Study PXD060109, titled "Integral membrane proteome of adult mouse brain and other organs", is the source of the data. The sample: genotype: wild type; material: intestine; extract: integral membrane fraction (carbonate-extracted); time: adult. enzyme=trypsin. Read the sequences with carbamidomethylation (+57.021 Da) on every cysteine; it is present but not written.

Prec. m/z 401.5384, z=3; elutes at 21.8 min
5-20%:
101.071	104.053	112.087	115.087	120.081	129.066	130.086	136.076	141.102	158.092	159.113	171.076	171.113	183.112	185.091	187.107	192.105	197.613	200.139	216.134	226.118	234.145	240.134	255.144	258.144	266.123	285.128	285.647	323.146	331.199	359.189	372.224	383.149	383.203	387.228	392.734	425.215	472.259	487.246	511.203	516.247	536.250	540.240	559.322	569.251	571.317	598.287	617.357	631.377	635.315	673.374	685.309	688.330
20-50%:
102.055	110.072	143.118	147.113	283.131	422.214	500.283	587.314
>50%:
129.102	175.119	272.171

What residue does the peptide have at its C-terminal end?
Arginine, i.e. R.

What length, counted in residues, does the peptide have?
A total of 11 residues.

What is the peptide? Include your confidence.
1) AKEEGTSVEPR - confident

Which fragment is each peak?
272.171 = y2 | 175.119 = y1 | 500.283 = y4 | 587.314 = y5 | 102.055 = E immonium | 383.203 = y3-H2O | 685.309 = b7-H2O | 255.144 = y2-NH3 | 200.139 = b2 | 598.287 = b6-H2O | 158.092 = y1-NH3 | 285.647 = y5-NH3++ | 192.105 = y3-H2O++ | 183.112 = b2-NH3 | 112.087 = R-NH3 immonium